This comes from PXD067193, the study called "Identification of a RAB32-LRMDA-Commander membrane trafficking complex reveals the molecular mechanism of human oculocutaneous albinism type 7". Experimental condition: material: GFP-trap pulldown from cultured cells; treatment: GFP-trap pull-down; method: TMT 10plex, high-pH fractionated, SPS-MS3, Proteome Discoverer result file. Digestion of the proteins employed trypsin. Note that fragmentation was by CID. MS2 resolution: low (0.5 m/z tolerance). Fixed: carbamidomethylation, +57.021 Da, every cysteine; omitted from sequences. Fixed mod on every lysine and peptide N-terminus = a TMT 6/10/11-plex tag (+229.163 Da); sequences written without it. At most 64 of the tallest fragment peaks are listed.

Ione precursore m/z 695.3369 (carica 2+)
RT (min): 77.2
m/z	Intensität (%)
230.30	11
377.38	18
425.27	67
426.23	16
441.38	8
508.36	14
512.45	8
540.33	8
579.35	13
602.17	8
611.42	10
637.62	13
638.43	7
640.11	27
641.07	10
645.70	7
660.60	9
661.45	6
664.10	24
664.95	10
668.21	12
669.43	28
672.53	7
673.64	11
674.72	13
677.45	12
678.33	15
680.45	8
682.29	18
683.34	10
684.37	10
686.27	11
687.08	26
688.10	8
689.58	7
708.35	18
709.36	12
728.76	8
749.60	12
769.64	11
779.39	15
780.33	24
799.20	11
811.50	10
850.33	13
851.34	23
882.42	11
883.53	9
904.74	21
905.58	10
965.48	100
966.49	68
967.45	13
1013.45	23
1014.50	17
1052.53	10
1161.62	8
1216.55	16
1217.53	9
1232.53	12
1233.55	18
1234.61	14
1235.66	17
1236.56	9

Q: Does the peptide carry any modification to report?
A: No, nothing to report.

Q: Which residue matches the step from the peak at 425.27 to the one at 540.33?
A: Here the gap is 115.06, a match for aspartate (D) with its residue mass of 115.03.

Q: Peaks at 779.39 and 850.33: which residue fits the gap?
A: With a residue mass of 71.04, alanine (A) matches the gap of 70.94.

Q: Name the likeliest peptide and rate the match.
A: FMAEAADSYR
Certainty: very strong, 99%

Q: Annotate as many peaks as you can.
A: 377.38: b1; 425.27: y3; 426.23: y3 iso1; 508.36: b2; 540.33: y4; 579.35: b3; 611.42: y5; 680.45: a4; 682.29: y6; 683.34: y6 iso1; 686.27: p-18^2; 708.35: b4; 779.39: b5; 811.50: y7; 850.33: b6; 882.42: y8; 965.48: b7; 966.49: b7 iso1; 1013.45: y9; 1014.50: y9 iso1; 1052.53: b8

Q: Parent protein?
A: Breast cancer anti-estrogen resistance protein 3 (BCAR3, O75815), residues 749 to 758.

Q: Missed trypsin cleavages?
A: No missed cleavages.